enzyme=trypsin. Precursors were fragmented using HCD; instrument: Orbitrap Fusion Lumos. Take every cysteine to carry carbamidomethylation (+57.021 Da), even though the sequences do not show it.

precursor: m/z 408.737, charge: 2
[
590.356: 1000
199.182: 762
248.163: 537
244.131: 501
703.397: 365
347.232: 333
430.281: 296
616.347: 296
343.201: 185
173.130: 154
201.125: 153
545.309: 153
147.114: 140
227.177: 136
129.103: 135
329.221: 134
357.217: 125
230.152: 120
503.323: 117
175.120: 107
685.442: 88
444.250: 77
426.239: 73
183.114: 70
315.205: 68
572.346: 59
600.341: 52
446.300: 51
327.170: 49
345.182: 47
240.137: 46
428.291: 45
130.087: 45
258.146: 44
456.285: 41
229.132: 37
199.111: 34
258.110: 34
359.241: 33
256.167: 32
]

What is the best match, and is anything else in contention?
- LSADALAR (prob. 0.99)

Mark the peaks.
173.130 a2, 175.120 y1, 183.114 b2-H2O, 201.125 b2, 229.132 y2-NH3, 359.241 y3, 430.281 y4, 545.309 y5, 616.347 y6